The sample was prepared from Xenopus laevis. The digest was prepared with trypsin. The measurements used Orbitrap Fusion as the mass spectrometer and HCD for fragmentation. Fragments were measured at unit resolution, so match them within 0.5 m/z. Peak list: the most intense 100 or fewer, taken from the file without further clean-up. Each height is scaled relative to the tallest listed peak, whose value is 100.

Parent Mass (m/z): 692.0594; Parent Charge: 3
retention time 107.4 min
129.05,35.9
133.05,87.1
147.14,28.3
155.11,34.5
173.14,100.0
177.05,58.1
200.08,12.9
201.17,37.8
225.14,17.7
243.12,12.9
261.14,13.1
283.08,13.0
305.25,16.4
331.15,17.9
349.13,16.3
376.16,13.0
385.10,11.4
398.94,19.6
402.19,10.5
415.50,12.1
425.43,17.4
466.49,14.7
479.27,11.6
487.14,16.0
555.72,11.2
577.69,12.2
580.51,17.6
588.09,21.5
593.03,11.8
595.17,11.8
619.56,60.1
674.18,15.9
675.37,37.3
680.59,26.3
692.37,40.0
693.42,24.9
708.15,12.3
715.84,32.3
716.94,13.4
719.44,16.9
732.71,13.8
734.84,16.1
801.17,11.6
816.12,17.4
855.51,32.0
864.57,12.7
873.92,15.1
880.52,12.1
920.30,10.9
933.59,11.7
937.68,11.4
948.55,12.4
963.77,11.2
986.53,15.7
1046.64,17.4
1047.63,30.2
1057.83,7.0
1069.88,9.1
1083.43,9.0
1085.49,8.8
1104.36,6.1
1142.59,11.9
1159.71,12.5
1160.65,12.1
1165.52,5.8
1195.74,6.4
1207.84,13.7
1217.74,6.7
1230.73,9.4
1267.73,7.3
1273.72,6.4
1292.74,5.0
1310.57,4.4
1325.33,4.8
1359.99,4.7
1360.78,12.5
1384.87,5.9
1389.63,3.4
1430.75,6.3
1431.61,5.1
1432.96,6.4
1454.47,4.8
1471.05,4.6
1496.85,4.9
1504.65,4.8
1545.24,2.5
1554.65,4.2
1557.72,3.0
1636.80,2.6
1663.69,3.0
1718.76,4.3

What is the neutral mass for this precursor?
With 1.00728 as the proton mass, (m/z − 1.00728) × 3 = 2073.156 Da.

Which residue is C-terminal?
K = lysine.

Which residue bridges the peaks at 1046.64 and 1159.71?
The two peaks differ by 113.07; this matches leucine or isoleucine (L/I), residue mass 113.08.

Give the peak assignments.
147.14 y(1) +K, 933.59 y(8), 1046.64 y(9) +L, 1159.71 y(10) +I, 580.51 y(10) 2+, 1359.99 y(12) +SL, 680.59 y(12) 2+, 1430.75 y(13) +A, 715.84 y(13) 2+, 816.12 y(15) 2+ +SL, 873.92 y(16) 2+ +D, 937.68 y(17) 2+ +Q, 201.17 b(2) +SL, 801.17 b(15) 2+, 129.05 y(1)-H2O, 243.12 y(2)-NH3, 864.57 y(16)-H2O 2+, 173.14 a(2), 1431.61 y(13) isotope

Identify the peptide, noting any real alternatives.
SLQDSLASLILDTKDLTIK, 99%